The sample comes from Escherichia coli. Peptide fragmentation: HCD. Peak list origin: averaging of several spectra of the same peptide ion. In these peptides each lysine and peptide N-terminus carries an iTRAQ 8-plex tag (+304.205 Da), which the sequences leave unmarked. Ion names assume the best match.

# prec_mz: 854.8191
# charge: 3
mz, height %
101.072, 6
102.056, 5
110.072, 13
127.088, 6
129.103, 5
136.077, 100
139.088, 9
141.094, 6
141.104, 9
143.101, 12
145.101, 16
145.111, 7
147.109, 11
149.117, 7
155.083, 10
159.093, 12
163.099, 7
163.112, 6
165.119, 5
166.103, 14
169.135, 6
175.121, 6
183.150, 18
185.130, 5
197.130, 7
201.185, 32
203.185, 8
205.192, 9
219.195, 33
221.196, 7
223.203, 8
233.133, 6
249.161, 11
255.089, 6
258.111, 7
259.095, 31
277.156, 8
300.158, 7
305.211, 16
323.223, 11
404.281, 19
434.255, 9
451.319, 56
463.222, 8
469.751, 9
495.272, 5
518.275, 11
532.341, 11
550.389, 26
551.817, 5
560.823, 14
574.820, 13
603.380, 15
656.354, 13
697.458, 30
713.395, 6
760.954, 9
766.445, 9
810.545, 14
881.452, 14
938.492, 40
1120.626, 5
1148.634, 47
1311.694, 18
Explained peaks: 136.077: imm Y, 451.319: y1, 1148.634: b8, 938.492: b6, 697.458: y3, 550.389: y2, 404.281: b1, 1311.694: b9, 305.211: cleaved tag, 603.380: b3, 810.545: y4, 249.161: int IY-CO, 532.341: b2, 155.083: int GP, 766.445: b4, 463.222: int YIAD, 277.156: int IY, 300.158: int IAD, 258.111: int ADA, 127.088: int GP-CO, 101.072: imm Q, 185.130: int IA, 1120.626: a8
Sequence: VQAYDGPIYIADAALFVK
Probability correct: 99%
Modified residues: only the fixed ones
Chemical formula: C107[13C]14H188N26[15N]2O32
Explained intensity: 52%
Bond coverage: 11 of 17
From protein: Bifunctional polyhydroxybutyrate synthase / ABC transporter periplasmic binding protein (ydcS, P76108)
Residues whose order the peaks leave open: D5-G6, P7-I8, I10-A14